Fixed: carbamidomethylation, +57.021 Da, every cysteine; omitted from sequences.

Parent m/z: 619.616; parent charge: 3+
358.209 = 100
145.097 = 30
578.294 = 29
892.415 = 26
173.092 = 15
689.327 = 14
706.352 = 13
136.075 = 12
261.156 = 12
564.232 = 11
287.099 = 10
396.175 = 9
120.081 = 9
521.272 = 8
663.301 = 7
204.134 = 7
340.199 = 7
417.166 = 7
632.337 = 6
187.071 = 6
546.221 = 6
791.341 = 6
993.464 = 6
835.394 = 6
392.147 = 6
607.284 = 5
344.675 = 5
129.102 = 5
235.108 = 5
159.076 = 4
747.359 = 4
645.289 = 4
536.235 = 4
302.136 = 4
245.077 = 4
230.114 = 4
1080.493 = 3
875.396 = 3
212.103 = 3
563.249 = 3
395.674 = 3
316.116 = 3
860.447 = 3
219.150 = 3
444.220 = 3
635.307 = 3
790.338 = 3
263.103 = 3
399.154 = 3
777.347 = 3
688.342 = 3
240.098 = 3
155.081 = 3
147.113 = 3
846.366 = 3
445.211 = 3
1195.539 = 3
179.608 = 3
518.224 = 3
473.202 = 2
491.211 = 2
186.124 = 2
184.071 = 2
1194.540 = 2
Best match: TAEN[Deamidated]FVNSTGEQGYPGGK (99%)
Mods: deamidation on N4 | Formula: C79H117N21O31 | Explained intensity: 83% | Bonds covered: 16 of 17 | Order taken from the database: T1-A2
Peak annotations:
358.21 y4
145.10 a2
578.29 y6
892.42 y9
173.09 b2
689.33 y7-NH3
706.35 y7
136.08 Imm-Y
261.16 y3
564.23 b5
120.08 Imm-F
521.27 y5
663.30 b6
204.13 y2
340.20 y4-H2O
417.17 b4
187.07 int GE
546.22 b5-H2O
993.46 y10
835.39 y8
392.15 int EN[Deamidated]F
129.10 y1-H2O
235.11 int N[Deamidated]F-CO
159.08 int TG
645.29 b6-H2O
536.24 a5
302.14 b3
245.08 int EN[Deamidated]
1080.49 y11
875.40 y9-NH3
212.10 int PGG
316.12 int AEN[Deamidated]
635.31 a6
263.10 int N[Deamidated]F
399.15 b4-H2O
777.35 b7
155.08 b2-H2O
147.11 y1
846.37 b8-H2O
1195.54 y12 iso1
179.61 y4 2+
491.21 int EN[Deamidated]FV
186.12 y2-H2O
1194.54 y12

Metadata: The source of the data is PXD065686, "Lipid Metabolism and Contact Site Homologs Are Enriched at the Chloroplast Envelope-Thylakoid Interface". This one is from Lathyrus oleraceus. Cleavage enzyme: trypsin. Mass spectrometer used: Orbitrap Eclipse.